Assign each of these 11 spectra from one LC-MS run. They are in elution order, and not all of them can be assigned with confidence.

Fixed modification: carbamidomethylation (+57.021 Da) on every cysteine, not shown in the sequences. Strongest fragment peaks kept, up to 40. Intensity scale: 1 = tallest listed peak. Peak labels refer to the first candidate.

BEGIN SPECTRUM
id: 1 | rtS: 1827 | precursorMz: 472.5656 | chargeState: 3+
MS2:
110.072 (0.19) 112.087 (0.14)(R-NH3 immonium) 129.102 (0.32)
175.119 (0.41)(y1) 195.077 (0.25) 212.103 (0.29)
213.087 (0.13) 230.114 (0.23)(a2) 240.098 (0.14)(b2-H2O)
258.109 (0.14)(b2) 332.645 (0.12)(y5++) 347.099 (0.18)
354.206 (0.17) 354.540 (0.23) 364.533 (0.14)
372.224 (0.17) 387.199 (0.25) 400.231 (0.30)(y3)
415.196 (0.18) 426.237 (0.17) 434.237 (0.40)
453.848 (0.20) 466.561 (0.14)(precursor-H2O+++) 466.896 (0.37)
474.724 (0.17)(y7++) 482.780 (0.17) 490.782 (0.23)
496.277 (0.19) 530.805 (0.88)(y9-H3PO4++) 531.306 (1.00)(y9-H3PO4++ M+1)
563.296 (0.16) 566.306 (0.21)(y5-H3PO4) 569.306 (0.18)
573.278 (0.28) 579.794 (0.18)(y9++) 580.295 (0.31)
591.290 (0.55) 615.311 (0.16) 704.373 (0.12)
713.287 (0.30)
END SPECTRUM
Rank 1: QEPLRQPS[Phospho]PQR (moderate)

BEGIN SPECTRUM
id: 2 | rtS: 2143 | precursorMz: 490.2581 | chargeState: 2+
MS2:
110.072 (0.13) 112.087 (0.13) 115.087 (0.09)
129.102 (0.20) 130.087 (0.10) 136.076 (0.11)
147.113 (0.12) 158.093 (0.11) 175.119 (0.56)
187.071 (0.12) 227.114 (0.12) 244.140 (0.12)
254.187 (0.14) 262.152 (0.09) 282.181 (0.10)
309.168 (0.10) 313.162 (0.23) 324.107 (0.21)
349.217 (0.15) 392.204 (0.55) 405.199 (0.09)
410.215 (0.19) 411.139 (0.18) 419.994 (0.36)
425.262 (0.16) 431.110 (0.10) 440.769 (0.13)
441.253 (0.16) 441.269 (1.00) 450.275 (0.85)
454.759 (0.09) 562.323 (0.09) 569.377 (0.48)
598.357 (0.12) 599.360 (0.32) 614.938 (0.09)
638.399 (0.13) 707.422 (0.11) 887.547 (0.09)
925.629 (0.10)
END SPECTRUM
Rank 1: no confident match

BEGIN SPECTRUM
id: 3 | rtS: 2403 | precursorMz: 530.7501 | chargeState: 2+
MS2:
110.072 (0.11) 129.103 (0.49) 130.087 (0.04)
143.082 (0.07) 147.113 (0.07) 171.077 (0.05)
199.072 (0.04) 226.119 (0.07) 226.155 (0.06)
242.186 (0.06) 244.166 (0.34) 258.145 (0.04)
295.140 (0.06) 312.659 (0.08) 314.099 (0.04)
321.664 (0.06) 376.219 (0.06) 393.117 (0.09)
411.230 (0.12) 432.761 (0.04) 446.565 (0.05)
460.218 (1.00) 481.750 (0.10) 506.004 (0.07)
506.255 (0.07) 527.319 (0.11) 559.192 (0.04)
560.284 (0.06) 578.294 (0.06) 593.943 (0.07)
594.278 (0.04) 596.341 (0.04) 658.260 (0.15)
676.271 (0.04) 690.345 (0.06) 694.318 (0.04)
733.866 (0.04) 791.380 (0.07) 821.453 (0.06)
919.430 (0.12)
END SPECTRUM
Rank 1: unknown

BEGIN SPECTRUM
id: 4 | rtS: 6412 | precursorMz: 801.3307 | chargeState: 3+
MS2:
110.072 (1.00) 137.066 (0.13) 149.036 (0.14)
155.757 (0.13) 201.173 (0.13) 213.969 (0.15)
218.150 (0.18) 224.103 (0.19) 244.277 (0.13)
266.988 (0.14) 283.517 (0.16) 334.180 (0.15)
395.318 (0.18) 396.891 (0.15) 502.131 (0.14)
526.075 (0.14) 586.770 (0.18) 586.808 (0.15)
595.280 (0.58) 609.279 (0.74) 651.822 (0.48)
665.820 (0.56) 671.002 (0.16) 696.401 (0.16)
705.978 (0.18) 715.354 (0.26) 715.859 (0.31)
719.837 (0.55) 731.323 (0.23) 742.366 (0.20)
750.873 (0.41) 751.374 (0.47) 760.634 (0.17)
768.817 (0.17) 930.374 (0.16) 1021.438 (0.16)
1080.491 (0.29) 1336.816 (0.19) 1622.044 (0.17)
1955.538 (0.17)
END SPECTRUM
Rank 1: none found

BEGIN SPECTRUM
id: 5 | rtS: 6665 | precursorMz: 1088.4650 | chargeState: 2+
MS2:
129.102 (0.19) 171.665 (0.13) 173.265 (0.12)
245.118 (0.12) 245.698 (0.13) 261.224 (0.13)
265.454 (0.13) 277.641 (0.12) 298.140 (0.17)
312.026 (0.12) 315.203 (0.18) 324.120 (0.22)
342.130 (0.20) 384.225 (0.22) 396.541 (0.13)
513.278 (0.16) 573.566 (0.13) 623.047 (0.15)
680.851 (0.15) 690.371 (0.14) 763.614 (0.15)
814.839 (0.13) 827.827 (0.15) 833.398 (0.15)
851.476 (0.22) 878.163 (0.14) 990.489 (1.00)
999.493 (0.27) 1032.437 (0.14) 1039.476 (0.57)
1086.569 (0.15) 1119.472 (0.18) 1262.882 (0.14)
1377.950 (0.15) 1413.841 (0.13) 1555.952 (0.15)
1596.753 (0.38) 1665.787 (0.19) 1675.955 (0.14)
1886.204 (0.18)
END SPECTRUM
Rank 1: none found

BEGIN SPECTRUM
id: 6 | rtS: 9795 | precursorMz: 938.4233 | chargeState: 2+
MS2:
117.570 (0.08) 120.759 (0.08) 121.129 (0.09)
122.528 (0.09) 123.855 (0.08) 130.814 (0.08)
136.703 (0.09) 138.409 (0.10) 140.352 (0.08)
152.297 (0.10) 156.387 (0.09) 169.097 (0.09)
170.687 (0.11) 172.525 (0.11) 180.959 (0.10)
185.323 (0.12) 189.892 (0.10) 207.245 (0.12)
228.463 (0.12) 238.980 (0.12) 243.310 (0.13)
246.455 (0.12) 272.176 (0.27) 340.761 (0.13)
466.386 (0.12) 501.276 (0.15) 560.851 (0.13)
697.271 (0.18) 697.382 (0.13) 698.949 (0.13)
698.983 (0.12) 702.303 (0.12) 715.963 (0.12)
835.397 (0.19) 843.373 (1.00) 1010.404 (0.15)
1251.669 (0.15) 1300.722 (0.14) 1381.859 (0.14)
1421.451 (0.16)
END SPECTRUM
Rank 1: unidentified

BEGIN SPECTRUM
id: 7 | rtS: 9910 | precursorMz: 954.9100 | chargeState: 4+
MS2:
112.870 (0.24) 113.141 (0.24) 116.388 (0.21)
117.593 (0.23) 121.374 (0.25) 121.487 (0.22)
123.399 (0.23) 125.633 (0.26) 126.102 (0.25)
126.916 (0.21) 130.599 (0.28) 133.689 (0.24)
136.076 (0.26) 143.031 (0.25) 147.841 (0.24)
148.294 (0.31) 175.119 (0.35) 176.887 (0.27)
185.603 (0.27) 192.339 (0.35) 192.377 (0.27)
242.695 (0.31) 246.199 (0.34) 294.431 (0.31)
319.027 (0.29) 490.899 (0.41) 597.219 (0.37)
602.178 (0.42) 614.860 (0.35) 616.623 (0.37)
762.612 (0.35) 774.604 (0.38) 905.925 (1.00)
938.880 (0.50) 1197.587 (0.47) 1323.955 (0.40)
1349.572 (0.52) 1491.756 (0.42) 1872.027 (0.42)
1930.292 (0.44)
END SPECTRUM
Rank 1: unassigned

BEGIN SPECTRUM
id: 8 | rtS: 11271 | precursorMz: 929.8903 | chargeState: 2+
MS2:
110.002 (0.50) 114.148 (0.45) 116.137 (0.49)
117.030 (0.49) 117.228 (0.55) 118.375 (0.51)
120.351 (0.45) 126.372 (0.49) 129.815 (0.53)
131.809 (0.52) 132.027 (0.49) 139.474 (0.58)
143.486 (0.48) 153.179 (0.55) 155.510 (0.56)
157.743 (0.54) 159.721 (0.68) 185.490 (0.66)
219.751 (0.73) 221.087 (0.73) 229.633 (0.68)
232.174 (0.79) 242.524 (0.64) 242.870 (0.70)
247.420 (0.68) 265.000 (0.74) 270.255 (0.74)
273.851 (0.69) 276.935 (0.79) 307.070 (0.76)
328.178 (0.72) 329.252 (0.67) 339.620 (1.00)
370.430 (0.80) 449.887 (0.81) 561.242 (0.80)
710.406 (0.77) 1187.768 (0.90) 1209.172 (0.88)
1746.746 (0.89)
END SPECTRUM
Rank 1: no confident match

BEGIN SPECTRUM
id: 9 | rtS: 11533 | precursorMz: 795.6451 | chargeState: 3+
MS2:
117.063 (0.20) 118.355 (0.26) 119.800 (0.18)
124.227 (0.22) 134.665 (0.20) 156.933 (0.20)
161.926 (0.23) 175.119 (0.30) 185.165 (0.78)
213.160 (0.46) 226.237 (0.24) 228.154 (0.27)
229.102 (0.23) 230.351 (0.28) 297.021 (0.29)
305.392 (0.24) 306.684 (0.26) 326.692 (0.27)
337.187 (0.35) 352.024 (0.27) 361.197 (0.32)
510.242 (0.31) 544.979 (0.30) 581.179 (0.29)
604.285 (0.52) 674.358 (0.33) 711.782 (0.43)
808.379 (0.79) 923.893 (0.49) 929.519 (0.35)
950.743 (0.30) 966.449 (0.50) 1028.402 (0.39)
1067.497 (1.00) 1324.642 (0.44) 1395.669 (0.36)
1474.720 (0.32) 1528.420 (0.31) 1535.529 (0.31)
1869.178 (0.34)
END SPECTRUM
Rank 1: unknown

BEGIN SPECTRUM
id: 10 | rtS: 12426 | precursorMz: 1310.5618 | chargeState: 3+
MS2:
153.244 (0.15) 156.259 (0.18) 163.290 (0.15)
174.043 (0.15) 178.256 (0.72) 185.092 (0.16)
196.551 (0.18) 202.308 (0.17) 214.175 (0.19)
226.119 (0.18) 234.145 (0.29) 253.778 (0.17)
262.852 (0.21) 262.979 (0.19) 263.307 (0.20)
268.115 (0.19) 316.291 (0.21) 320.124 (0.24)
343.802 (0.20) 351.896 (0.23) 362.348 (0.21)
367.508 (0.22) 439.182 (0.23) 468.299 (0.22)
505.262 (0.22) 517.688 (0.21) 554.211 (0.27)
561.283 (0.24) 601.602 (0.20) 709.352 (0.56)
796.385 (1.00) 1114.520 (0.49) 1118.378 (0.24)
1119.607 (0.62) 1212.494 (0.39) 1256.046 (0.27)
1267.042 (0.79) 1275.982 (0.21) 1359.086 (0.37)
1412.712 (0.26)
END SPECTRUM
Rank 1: unassigned

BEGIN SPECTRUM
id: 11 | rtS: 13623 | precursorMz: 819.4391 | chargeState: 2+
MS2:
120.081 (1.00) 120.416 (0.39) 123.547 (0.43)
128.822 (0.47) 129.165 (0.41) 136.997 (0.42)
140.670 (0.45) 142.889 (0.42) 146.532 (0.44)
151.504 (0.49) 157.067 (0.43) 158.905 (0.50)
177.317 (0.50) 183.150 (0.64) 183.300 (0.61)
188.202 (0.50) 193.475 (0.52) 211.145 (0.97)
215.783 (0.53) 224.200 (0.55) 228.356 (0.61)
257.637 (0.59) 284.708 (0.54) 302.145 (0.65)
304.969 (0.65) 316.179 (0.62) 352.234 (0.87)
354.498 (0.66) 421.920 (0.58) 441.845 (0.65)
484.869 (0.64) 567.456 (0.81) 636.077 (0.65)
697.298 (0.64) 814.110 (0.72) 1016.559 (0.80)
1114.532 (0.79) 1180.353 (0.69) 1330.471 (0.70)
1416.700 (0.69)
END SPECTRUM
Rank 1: no peptide assigned

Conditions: The sample analysed here came from Mus musculus. The study asks how loss of the nuclear-envelope phosphatase CTDNEP1 drives MYC-amplified medulloblastoma. Label-free phosphoproteomics compared primary cerebellar neural progenitor cells from Ctdnep1 conditional knockout mice with control mice to find candidate CTDNEP1 substrates. Primary cerebellar neural progenitor cells, trypsin digestion, phosphopeptide analysis; nano-LC (EASY-nLC 1200, PepMap C18, 260 min gradient) on Orbitrap Fusion Lumos, data-dependent HCD MS/MS, label-free; PEAKS Studio 8.5. The sample: material: cerebellar neural progenitor cells (primary culture); extract: phosphopeptides. The digesting enzyme was trypsin.